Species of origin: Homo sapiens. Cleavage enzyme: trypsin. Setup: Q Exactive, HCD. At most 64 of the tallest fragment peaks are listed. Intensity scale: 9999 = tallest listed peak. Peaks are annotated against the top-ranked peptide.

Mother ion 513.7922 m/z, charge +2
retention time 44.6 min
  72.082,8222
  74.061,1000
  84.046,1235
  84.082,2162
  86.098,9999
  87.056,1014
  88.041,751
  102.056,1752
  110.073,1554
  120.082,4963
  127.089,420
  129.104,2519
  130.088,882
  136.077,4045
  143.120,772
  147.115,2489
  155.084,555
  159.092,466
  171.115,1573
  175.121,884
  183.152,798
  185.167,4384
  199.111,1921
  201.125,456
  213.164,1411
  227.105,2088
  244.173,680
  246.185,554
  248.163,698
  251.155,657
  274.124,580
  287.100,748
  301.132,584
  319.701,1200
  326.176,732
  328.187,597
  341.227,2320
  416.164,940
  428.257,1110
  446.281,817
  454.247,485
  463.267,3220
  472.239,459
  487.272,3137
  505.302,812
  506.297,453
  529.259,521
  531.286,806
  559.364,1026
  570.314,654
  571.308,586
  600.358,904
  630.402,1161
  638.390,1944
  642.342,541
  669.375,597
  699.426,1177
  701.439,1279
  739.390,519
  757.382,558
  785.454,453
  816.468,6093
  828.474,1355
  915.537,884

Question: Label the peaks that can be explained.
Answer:
y1 +K	147.115
y4 +PGW	487.272
y5 +L	600.358
y6 +V	699.426
y7 +E	828.474
y8++ +P	463.267
b2 +TP	199.111
y1-H2O	129.104
y1-NH3	130.088
a1	74.061
a2	171.115
int(PEV)	326.176
int(LPGW)	454.247
immonium V	72.082
immonium E-H2O	84.046
immonium K-NH3	84.082
immonium L/I	86.098
immonium E	102.056
immonium W	159.092

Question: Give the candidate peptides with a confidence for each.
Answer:
1. TPEVLPGWK	very high

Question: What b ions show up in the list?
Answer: b2.

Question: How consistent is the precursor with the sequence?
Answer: Against the calculated m/z of 513.7846, the error is +14.9 ppm.

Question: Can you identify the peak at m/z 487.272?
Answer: Ion: y4. m/z: 487.272. Corresponds to the last 4 residues (PGWK), charge 1+.